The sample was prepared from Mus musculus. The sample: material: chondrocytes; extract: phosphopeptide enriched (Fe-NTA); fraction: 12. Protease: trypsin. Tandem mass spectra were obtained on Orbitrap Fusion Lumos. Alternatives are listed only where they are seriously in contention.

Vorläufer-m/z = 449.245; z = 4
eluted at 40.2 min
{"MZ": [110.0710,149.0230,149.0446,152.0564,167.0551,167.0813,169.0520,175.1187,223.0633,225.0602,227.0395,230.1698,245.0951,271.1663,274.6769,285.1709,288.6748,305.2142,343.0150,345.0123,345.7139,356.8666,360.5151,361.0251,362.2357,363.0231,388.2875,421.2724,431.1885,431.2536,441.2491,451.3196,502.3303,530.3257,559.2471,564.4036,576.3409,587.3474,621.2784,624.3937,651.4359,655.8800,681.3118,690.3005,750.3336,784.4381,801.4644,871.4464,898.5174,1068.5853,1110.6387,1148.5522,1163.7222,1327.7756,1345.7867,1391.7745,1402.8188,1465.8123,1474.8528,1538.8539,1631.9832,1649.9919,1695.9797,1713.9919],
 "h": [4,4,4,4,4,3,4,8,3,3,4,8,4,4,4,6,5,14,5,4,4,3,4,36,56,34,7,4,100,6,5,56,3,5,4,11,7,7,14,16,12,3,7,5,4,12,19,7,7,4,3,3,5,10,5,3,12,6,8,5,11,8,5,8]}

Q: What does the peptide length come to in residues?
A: The peptide has 9 residues.

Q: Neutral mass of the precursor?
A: From (m/z − 1.00728) × 4 we get 1792.951 Da.

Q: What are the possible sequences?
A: (+304.21)-RDRS(+79.97)PM(+15.99)SLK(+304.21) (0.99)

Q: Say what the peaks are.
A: 451.3196 [y1] | 564.4036 [y2] | 651.4359 [y3] | 576.3409 [b2] | 288.6748 [b2++] | 801.4644 [b4-H3PO4] | 898.5174 [b5-H3PO4] | 305.2142 [intact tag]

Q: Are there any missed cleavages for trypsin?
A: Cleavage was missed after R1 and R3, for a total of 2.

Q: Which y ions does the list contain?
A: y1, y2 and y3.